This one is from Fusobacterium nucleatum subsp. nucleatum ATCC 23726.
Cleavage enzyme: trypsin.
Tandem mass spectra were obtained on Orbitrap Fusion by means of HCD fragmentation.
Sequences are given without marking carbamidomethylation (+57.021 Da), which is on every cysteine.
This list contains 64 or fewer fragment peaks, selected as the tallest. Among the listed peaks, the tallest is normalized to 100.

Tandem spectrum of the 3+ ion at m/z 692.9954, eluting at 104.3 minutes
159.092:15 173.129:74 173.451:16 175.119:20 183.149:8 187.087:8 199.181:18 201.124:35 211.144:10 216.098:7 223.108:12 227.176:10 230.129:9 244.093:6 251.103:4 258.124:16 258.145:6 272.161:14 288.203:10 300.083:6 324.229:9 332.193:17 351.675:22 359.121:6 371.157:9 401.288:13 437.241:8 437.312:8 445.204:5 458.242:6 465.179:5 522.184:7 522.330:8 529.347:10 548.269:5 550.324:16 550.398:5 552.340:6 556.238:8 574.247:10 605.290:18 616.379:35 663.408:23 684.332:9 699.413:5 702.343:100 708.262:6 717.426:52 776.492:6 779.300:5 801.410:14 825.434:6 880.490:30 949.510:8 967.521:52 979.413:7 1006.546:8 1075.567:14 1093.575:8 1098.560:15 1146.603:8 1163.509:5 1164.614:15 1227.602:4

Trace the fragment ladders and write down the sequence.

For precursor m/z 692.9954 and charge 3+: neutral mass 2075.964 Da.

Stepping through the y ions from the C-terminus, beginning from water plus a proton (19.018):
y1 175.119: +156.101 = R
y2 288.203: +113.084 = L/I
y3 401.288: +113.085 = L/I
y4 529.347: +128.059 = Q
y5 616.379: +87.032 = S
y6 717.426: +101.047 = T
y7 880.490: +163.064 = Y
y8 967.521: +87.031 = S
y9 1098.560: +131.039 = M
y10 1227.602: +129.042 = E
From the end of the y ladder to the whole peptide (MH+): 849.37 = a gap, not read here

b ladder, read from the N-terminal end, beginning with a proton (1.007):
b2 201.124: +200.117 = a gap, perhaps L/I + S, or T + V
b3 272.161: +71.037 = A
b4 458.242: +186.081 = W
b? 979.413: +521.171 = a gap, not read here

Between the cleavages of b 458.242 and y 1227.602, by the precursor mass: 392.13 = a gap, not read here

Combined: <gap 200.117>AW<gap 392.13>EMSYTSQLLR. These steps give only the mass of each gap. Any L could be I.

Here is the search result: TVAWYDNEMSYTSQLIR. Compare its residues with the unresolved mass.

200.117 Da is TV, whose residues add up to 200.116.
392.13 Da is YDN, whose residues add up to 392.133.
Total: 2075.962 Da calculated, 2075.964 Da from the precursor.

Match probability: 99%
Fragment assignments: 175.119 = y1 +R, 288.203 = y2 +I, 401.288 = y3 +L, 529.347 = y4 +Q, 616.379 = y5 +S, 717.426 = y6 +T, 880.490 = y7 +Y, 967.521 = y8 +S, 1098.560 = y9 +M, 1227.602 = y10 +E, 201.124 = b2 +TV, 272.161 = b3 +A, 458.242 = b4 +W, 979.413 = b8, 699.413 = y6-18, 949.510 = y8-18, 173.129 = a2, 199.181 = internal-LI-28, 216.098 = internal-SQ, 223.108 = internal-SY-28, 227.176 = internal-LI, 230.129 = internal-AW-28, 244.093 = internal-NE, 251.103 = internal-SY, 258.124 = internal-AW, 359.121 = internal-DNE, 465.179 = internal-WYD, 522.184 = internal-YDNE, 159.092 = Imm-W
Another precursor seems to contribute: LPEPLILDDSAIVPGTDGQK, charge 3, m/z 693.37; its peaks: 211.144 = b2, 332.193 = y3, 437.241 = b4, 548.269 = y5, 550.324 = b5, 605.290 = y6, 663.408 = b6, 702.343 = y7, 776.492 = b7, 801.410 = y8, 1006.546 = b9, 1093.575 = b10, 1164.614 = b11